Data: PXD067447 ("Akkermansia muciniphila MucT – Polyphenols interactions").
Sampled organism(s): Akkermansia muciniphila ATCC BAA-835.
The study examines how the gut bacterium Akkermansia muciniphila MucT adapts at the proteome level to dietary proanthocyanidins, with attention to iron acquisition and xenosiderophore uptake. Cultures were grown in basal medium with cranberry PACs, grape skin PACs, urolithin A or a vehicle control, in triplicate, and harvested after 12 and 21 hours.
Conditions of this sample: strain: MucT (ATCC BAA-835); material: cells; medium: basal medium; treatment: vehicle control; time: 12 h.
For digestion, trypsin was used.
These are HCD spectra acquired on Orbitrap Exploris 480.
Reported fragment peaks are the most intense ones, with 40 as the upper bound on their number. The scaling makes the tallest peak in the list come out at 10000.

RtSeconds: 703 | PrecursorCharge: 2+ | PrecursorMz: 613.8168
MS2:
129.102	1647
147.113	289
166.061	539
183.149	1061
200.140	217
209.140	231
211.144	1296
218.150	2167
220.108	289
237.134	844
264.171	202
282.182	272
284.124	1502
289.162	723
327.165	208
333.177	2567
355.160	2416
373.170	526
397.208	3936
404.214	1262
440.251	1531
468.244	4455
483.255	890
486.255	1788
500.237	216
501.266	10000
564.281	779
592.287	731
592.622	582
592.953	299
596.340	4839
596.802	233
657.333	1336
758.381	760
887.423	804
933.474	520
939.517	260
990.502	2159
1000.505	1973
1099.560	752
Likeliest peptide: VHGPVENGVYR, probability 0.90
PTMs: none
Precursor error: -1.1 ppm
Share of listed intensity explained: 8%
Cleavages seen: 3 of 10
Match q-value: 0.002
Precursor neutral mass: 1225.619 Da
Order not shown by the fragments: P4-R11
Ions assigned: y8 933.474, y9 990.502, y10++ 564.281, b2 237.134, a2 209.140